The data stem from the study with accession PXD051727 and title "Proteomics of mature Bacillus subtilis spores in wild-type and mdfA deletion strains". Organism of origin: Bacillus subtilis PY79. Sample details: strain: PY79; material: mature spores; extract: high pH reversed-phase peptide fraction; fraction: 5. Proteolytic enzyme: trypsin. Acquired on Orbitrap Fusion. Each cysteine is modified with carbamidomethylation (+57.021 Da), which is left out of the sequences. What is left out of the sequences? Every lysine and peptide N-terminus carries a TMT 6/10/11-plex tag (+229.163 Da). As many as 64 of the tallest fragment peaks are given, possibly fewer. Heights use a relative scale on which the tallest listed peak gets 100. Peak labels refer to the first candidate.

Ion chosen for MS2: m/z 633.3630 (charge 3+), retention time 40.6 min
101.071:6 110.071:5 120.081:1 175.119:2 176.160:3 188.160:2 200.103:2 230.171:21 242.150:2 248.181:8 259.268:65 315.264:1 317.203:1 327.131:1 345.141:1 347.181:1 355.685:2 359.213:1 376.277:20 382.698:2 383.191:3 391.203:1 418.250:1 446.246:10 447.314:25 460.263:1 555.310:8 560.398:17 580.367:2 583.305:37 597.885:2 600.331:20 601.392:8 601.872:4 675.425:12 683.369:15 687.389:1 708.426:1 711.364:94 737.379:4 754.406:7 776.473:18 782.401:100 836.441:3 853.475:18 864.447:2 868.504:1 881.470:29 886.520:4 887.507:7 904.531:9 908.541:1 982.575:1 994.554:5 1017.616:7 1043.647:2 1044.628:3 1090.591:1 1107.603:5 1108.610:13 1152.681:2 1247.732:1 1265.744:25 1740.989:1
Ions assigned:
mz,ion
376.28,y1
447.31,y2
560.40,y3
675.43,y4
776.47,y5
904.53,y6
1017.62,y7
317.20,b1
446.25,b2
583.31,b3
711.36,b4
782.40,b5
881.47,b6
994.55,b7
886.52,y6-18
887.51,y6-17
347.18,b4-18^2+
382.70,b5-18^2+
383.19,b5-17^2+
864.45,b6-17
418.25,a2
555.31,a3
683.37,a4
754.41,a5
853.48,a6
200.10,QA internal
242.15,IQ internal
327.13,QTD-18 internal
345.14,QTD internal
101.07,Imm-Q
110.07,Imm-H
230.17,tag ion
Peptide candidates:
1) SEHQAVIQTDIAK: confident
Chemical formula: C77[13C]8H142N20[15N]2O26; Monoisotopic mass: 1897.0675 Da; Precursor error: -0.2 ppm; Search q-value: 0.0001; Protein match: Intracellular exo-alpha-L-arabinofuranosidase 2 (abf2, P94552); Position in protein: 2-14; Taxon: Bacillus subtilis